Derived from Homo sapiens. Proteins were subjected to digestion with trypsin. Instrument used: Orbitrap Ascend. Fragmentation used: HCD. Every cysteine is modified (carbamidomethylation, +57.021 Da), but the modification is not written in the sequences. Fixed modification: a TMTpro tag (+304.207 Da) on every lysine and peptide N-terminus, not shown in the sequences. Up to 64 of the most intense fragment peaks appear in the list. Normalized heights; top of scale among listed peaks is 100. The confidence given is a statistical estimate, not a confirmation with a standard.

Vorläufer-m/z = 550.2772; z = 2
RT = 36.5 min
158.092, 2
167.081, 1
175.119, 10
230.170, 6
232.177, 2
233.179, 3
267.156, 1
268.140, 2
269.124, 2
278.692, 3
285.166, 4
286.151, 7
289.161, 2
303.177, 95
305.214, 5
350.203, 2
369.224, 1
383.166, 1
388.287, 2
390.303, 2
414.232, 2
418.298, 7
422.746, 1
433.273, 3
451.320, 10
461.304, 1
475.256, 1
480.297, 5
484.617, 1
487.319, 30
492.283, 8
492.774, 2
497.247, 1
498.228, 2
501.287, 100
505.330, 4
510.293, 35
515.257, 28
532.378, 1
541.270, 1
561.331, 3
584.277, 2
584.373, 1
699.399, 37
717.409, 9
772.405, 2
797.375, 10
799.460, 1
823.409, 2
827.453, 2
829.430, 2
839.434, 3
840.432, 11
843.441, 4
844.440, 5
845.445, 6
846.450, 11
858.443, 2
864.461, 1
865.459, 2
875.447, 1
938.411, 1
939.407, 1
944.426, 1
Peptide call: LS[+79.9663]GEGPR
Reliability: 90%
Runners-up: n/a
Modified residues: phosphorylation on S2
Formula: C37[13C]7H76N11[15N]2O17P
Precursor mass error: +0.3 ppm
Explained intensity: 37%
Cleavages seen: 3 of 6
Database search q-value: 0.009
Protein match: Circadian-associated transcriptional repressor (CIART, Q8N365)
Species: Homo sapiens
Stretches of unproven order: G3-P6
Identified fragments: y1 = 175.119, y5 = 515.257, b1 = 418.298, y1-17 = 158.092, y5-18 = 497.247, y5-17 = 498.228, y6-98 = 584.277, b2-98 = 487.319, b6-98 = 827.453, a1 = 390.303, precursor-98^2 = 501.287, precursor-18^2 = 541.270, cleaved tag = 305.214